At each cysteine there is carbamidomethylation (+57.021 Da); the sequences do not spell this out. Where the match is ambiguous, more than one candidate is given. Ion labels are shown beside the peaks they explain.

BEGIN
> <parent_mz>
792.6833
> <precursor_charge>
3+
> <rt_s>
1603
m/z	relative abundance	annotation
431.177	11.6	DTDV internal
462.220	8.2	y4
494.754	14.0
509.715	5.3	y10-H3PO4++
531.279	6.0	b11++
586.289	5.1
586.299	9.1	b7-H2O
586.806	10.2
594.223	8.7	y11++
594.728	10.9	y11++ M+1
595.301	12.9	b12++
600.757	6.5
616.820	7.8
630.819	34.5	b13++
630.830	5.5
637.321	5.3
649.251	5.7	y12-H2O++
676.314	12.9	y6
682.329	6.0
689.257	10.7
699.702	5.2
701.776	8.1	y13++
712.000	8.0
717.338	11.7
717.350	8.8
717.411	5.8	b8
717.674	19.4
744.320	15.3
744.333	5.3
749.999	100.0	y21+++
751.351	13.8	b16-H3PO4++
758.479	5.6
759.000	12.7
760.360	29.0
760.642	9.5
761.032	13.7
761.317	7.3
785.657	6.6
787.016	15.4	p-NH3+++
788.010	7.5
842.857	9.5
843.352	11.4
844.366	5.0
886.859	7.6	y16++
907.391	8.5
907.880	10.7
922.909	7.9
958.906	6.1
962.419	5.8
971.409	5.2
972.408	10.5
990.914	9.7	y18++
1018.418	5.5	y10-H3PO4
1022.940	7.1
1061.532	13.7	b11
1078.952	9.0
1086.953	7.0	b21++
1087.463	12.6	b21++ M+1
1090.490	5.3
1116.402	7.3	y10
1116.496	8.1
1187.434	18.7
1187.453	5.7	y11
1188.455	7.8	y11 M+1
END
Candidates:
1) GAPGLAHLQESQAGS[+79.9663]DTDVEEGK: 0.80
2) GAPGLAHLQESQAGSDT[+79.9663]DVEEGK: 0.20
The site of the modification is ambiguous.
From protein: Mediator of DNA damage checkpoint protein 1 (MDC1, Q14676); Location: 362-384

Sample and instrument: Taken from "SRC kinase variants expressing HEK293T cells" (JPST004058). Sample origin: Homo sapiens. The sample: strain: HEK293T; material: cell lysate; extract: TiO2 phosphopeptide enrichment. The digesting enzyme was trypsin.